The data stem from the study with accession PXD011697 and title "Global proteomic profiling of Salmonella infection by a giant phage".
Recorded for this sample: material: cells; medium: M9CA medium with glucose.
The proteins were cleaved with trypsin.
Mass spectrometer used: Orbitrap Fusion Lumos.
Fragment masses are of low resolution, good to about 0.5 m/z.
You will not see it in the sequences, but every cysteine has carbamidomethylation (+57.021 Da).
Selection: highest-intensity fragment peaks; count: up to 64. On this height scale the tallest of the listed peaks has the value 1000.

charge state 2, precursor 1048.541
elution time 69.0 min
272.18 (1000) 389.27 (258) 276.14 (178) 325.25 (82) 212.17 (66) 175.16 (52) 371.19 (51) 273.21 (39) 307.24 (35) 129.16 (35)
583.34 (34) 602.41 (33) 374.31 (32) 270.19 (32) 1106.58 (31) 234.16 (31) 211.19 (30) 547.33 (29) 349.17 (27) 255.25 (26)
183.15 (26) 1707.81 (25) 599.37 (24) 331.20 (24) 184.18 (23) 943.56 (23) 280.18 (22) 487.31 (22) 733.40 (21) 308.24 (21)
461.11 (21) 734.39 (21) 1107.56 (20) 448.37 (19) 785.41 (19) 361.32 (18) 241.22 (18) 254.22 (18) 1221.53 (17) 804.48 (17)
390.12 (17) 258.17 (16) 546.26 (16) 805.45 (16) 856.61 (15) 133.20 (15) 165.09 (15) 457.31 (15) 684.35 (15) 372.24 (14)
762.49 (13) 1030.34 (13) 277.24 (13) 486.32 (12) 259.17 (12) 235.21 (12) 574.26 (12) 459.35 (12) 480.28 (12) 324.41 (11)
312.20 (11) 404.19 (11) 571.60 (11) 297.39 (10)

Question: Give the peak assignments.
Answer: [(272.18, "y2"), (389.27, "b3"), (276.14, "b2"), (175.16, "y1"), (371.19, "b3-H2O"), (583.34, "y5"), (602.41, "y11-H2O++"), (1106.58, "y10"), (255.25, "y2-NH3"), (1707.81, "y15"), (599.37, "b5"), (943.56, "y9"), (1107.56, "y10 isotope"), (785.41, "y7"), (390.12, "b3 isotope"), (258.17, "b2-H2O"), (684.35, "y6")]

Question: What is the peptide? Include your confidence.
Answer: M(ox)KLPIYLDYSATTPVDPR 0.99

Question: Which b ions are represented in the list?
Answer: b2, b3 and b5.

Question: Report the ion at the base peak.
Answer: The signal at m/z 272.18 is annotated y2: the last 2 residues (PR), charge 1+.